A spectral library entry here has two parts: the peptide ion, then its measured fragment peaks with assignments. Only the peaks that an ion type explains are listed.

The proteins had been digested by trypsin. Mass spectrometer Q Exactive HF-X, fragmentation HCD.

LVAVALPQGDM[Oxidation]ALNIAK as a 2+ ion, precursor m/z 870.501
[
- 1357.733 (140) = y13+
- 1286.701 (100) = y12+
- 1173.608 (999) = y11+
- 1109.609 (430) = y11-CH4SO+
- 948.488 (80) = y9+
- 587.307 (314) = y11++
- 567.394 (116) = b6+
- 454.308 (403) = b5+
- 426.312 (143) = a5+
- 383.271 (132) = b4+
- 355.276 (63) = a4+
- 355.236 (471) = int(AVAL)
- 341.223 (119) = int(LNI)
- 284.201 (484) = b3+
- 270.184 (65) = int(VAV)
- 242.153 (251) = int(AVA)
- 218.152 (80) = y2+
- 213.163 (255) = b2+
- 185.167 (119) = a2+
- 171.115 (98) = int(VA)
- 147.115 (94) = y1+
- 143.120 (65) = int(VA-CO)
- 129.104 (68) = y1-H2O+
]
Match probability: 99%

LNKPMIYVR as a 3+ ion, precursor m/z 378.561
[
- 778.438 (999) = y6+
- 681.383 (122) = y5+
- 584.328 (91) = b5+
- 550.343 (242) = y4+
- 453.771 (89) = y7++
- 437.257 (586) = y3+
- 389.722 (142) = y6++
- 274.191 (318) = y2+
- 175.121 (394) = y1+
- 136.078 (216) = imm(Y)
]
Match probability: 99%